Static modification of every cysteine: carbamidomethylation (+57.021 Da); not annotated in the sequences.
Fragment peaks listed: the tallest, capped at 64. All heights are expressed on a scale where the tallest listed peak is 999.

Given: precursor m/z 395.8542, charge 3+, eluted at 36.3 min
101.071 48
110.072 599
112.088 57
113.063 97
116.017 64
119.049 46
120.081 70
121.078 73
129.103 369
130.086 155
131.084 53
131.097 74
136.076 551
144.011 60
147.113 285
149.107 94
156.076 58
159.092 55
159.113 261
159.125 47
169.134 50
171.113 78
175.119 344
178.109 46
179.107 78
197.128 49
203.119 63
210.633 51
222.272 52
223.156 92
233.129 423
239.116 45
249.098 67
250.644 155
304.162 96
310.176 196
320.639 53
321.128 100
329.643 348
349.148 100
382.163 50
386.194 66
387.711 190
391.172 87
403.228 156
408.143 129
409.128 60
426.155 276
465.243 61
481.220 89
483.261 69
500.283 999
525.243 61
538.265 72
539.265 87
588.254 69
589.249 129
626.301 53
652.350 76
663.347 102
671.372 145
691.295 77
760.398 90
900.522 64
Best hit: CQHPYPVER 0.99
Modifications: only the fixed ones
Explained intensity: 43%
Peak assignments: 500.283: y4 | 110.072: immonium H | 136.076: immonium Y | 175.119: y1 | 426.155: b3 | 403.228: y3 | 250.644: y4++ | 408.143: b3-H2O | 663.347: y5 | 304.162: y2 | 760.398: y6 | 483.261: y4-NH3 | 409.128: b3-NH3 | 112.088: immonium R-NH3 | 169.134: int(PV-CO) | 197.128: int(PV) | 101.071: immonium Q

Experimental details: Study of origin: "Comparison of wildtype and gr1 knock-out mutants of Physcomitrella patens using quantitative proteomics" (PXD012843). The sample was prepared from Physcomitrium patens. Sample conditions: material: protonema; treatment: low light; mixed genotypes: wild type background (plastid roGFP2 sensor line) and gr1 knockout. Proteolytic enzyme: trypsin. How were the spectra acquired? On Q Exactive, using HCD.